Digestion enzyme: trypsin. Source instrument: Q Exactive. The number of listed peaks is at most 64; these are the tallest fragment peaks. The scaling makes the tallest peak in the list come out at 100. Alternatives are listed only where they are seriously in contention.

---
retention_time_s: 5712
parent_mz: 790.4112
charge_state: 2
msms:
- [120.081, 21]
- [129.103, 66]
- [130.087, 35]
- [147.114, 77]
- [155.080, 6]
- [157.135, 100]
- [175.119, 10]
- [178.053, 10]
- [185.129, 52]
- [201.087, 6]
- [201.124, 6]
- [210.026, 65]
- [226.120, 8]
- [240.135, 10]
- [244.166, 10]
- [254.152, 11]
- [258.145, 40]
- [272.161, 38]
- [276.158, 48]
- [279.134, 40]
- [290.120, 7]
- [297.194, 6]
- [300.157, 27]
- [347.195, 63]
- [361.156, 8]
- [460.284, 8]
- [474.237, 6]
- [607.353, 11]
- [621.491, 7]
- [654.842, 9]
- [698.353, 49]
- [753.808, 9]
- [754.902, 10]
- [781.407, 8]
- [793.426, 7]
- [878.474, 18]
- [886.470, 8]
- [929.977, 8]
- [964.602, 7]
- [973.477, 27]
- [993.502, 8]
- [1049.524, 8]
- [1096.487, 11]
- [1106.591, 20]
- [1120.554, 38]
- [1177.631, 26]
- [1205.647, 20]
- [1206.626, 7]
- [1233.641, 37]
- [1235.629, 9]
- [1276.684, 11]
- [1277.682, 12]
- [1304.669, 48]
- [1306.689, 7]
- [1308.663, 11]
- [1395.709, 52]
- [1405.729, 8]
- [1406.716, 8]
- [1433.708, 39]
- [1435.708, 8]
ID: AISMAIDRDFIAEK (prob. 0.99)
Modified residues: none
Molecular formula: C69H114N18O22S
Calculated monoisotopic mass: 1578.8076 Da
Precursor error: +0.2 ppm
Neutral mass: 1578.808 Da
Stretches of unproven order: R8-D9
Peaks accounted for: 147.114 (y1), 276.158 (y2), 347.195 (y3), 460.284 (y4), 607.353 (y5), 878.474 (y7), 993.502 (y8), 1106.591 (y9), 1177.631 (y10), 1308.663 (y11), 654.842 (y11^2), 1395.709 (y12), 698.353 (y12^2), 754.902 (y13^2), 185.129 (b2), 272.161 (b3), 474.237 (b5), 973.477 (b9), 1120.554 (b10), 1233.641 (b11), 1304.669 (b12), 1433.708 (b13), 129.103 (y1-18), 130.087 (y1-17), 258.145 (y2-18), 254.152 (b3-18), 157.135 (a2), 244.166 (a3), 1205.647 (a11), 1276.684 (a12), 1405.729 (a13), 781.407 (prec-18^2), 201.087 (internal AE), 201.124 (internal IS), 290.120 (internal SMA), 300.157 (internal AID), 120.081 (Imm-F), 1277.682 (a12 isotope)